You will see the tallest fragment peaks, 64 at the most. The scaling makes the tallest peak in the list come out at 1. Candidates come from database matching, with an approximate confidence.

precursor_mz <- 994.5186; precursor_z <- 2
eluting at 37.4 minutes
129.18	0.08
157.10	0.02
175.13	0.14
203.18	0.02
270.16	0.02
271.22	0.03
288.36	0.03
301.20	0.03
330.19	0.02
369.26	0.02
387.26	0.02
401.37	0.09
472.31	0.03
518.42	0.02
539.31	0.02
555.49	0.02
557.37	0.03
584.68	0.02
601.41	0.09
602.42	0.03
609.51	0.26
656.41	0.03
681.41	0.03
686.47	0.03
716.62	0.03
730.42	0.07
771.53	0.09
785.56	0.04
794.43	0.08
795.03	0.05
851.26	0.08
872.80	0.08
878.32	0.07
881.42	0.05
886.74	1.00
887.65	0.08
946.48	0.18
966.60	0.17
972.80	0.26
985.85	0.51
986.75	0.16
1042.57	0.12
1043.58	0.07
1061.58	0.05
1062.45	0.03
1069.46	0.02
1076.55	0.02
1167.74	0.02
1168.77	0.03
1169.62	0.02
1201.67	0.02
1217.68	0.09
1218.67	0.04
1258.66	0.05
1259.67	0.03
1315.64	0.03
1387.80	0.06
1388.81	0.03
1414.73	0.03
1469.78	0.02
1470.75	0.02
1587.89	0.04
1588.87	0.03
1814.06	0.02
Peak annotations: 175.13 y1 | 288.36 y2 | 401.37 y3 | 601.41 y5 | 730.42 y6 | 946.48 y8 | 1061.58 y9 | 1217.68 y10 | 609.51 y10^2+ | 716.62 y12^2+ | 886.74 y15^2+ | 330.19 b3 | 557.37 b5 | 656.41 b6 | 771.53 b7 | 1042.57 b9 | 1258.66 b11 | 1387.80 b12 | 1587.89 b14 | 794.43 b14^2+ | 1814.06 b16 | 157.10 y1-H2O | 270.16 y2-H2O | 271.22 y2-NH3 | 1315.64 y11-NH3 | 1414.73 y12-NH3 | 539.31 b5-H2O | 985.85 prec-H2O^2+ | 602.42 y5 13C | 1062.45 y9 13C | 1218.67 y10 13C | 1259.67 b11 13C | 1388.81 b12 13C | 1588.87 b14 13C
Assignment: TDIKVVDRDSEEAEIIR - near certain
Monoisotopic mass: 1987.0222 Da; Bond coverage: 12 of 16; Protein's organism: Homo sapiens

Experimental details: The biological material was derived from Homo sapiens. Sample details: strain: HEK293T; material: cells; extract: GFP-Trap immunoprecipitate, on-bead tryptic digest. Protease for the digest: trypsin. Measured on Orbitrap Fusion (HCD). Fragment tolerance: 0.5 m/z.